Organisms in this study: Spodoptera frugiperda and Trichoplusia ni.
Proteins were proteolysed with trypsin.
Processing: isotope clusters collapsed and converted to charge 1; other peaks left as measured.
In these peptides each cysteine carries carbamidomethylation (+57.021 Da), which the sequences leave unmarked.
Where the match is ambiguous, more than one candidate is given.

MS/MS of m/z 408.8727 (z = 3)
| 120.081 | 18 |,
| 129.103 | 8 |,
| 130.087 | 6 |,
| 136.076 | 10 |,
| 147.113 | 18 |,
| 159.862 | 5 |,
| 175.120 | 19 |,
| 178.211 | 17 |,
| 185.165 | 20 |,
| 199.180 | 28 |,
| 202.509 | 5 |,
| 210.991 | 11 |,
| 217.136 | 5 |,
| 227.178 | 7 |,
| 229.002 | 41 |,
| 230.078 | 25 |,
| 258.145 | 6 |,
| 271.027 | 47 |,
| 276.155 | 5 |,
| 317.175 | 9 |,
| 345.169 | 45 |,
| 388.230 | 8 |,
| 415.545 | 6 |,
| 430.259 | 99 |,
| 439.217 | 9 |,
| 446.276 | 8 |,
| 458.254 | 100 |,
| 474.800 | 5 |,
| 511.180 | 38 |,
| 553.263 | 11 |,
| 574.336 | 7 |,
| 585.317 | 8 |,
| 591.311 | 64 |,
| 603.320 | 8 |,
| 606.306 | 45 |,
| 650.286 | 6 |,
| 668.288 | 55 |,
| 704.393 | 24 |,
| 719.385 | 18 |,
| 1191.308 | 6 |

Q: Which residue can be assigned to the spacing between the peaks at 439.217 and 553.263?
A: It works out to 114.046, which fits asparagine (N) (residue mass 114.043).

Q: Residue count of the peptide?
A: The peptide is 10 residues long.

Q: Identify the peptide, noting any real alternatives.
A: RMGIVDNYEK, 0.99

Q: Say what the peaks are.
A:
y1 147.11
y2 276.16
y3 439.22
y4 553.26
y5 668.29
b3 345.17
b4 458.25
y1-18 129.10
y1-17 130.09
y2-18 258.15
a3 317.18
a4 430.26
imm Y 136.08

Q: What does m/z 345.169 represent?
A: Peak at m/z 345.169, assigned b3: the first 3 residues (RMG), charge 1+.

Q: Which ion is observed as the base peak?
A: m/z 458.254 is due to b4, that is, the first 4 residues (RMGI), charge 1+.